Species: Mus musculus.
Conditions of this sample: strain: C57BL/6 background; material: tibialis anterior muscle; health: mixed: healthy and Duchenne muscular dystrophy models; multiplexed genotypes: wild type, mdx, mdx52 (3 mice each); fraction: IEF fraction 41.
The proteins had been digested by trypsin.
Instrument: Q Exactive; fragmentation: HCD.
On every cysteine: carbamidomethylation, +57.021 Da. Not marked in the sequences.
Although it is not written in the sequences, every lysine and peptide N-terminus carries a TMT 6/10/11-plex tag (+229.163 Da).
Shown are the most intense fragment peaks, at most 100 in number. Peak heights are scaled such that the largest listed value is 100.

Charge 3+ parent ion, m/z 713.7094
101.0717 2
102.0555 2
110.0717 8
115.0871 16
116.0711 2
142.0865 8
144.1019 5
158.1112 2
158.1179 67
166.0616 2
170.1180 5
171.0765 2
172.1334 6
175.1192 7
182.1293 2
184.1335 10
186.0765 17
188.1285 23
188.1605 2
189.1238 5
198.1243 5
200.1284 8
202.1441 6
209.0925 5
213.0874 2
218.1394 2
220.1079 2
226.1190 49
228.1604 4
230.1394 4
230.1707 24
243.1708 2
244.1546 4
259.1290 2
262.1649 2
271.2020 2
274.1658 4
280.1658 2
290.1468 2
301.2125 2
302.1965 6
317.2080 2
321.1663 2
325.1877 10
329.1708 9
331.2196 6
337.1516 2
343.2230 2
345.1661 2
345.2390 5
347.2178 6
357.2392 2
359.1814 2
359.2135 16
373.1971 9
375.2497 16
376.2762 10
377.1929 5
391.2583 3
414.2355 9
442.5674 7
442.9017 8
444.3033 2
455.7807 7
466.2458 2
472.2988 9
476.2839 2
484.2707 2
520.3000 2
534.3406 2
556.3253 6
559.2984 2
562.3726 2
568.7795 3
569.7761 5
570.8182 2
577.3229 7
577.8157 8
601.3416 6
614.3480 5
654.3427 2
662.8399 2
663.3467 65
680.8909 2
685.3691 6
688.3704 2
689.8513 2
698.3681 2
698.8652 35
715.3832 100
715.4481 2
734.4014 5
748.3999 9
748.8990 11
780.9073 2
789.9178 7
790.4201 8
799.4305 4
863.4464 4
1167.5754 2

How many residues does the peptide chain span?
16 residues long.

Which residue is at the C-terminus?
Alanine, A.

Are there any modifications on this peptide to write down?
Modifications to report: none.

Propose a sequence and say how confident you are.
  KGHEENGDAVTEPQVA | 99%

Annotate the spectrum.
101.0717: imm. Q, 102.0555: imm. E, 110.0717: imm. H, 189.1238: y2, 230.1707: whole tag, 325.1877: internal PQV, 391.2583: b3^2, 414.2355: y4, 455.7807: b4^2, 520.3000: b5^2, 577.3229: b6^2, 654.3427: b8-18^2, 663.3467: b8^2, 698.8652: b9^2, 748.3999: b10^2, 748.8990: b10^2 isotope, 789.9178: b11-18^2, 790.4201: b11-18^2 isotope, 863.4464: b12^2